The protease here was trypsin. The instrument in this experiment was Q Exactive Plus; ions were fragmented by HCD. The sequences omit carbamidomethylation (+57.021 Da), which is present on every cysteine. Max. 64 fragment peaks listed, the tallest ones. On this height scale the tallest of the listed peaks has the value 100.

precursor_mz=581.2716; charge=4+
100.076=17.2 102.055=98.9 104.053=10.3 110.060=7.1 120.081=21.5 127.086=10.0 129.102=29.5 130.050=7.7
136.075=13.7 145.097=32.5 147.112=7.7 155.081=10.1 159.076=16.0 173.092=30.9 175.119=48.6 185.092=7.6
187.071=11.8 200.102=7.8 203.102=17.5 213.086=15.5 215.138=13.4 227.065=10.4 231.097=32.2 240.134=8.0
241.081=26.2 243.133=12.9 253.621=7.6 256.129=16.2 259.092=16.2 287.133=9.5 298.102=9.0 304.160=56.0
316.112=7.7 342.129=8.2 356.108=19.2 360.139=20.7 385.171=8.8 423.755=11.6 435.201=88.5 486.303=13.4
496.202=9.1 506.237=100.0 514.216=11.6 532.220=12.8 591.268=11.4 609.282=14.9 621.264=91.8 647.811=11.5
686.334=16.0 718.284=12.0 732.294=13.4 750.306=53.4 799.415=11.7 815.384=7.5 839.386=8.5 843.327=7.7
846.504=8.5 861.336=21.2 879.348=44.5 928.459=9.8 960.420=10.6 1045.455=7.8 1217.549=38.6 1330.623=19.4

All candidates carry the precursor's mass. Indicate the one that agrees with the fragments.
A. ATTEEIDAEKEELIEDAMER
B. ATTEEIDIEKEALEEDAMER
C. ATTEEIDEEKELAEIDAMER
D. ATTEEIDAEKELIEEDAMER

Answer: D
Counting the matched b and y ions gives 13 for A, 12 for B, 9 for C and 15 for D.

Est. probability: 0.99
Identified fragments:
immonium E: 102.06
immonium M: 104.05
a2+: 145.10
b2-H2O+: 155.08
int(DA-CO): 159.08
b2+: 173.09
y1+: 175.12
int(TT-H2O): 185.09
int(DA): 187.07
int(TT): 203.10
int(TE-H2O): 213.09
int(EI-CO): 215.14
int(TE): 231.10
int(EE-H2O): 241.08
int(EI): 243.13
y4++: 253.62
b3-H2O+: 256.13
int(EE): 259.09
y2-NH3+: 287.13
int(DAE-H2O): 298.10
y2+: 304.16
int(DAE): 316.11
int(TEE-H2O): 342.13
int(TEE): 360.14
b4-H2O+: 385.17
y3+: 435.20
y4+: 506.24
b5-H2O+: 514.22
b5+: 532.22
b11++: 609.28
y5+: 621.26
y6-H2O+: 732.29
y6+: 750.31
y14++: 839.39
y7-H2O+: 861.34
y7+: 879.35
b9+: 960.42
b11+: 1217.55
b12+: 1330.62